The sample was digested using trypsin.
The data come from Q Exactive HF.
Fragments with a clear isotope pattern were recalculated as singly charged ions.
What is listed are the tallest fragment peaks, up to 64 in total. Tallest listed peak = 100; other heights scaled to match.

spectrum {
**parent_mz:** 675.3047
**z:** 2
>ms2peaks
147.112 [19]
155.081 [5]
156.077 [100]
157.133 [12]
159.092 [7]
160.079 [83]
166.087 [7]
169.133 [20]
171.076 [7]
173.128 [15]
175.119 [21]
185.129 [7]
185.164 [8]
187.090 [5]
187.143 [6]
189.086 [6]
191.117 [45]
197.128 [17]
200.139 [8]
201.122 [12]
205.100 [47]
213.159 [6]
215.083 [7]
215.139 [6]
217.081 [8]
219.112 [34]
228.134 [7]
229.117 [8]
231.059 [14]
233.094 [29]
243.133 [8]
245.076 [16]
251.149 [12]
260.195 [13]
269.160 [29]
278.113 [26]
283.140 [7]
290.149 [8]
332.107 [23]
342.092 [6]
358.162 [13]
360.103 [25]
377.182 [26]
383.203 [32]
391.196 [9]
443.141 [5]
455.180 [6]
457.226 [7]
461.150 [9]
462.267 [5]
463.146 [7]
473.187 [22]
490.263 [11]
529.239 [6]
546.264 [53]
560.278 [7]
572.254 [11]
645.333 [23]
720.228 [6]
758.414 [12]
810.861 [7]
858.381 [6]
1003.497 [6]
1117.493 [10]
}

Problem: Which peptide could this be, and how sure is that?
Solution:
  MTDDELVYNIH (confident, 99%)

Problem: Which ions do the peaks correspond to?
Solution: 156.077 = y1, 546.264 = y4, 205.100 = a2, 383.203 = y3, 233.094 = b2, 269.160 = y2, 377.182 = int. VYN, 360.103 = int. DDE, 645.333 = y5, 332.107 = int. TDD, 473.187 = int. DDEL, 358.162 = int. DEL, 758.414 = y6, 251.149 = y2-H2O, 490.263 = int. LVYN, 461.150 = int. TDDE, 391.196 = int. YNI, 463.146 = b4, 215.083 = b2-H2O, 457.226 = int. DELV, 529.239 = y4-NH3, 342.092 = int. DDE-H2O

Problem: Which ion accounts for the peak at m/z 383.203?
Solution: The signal at m/z 383.203 is annotated y3: the last 3 residues (NIH), charge 1+.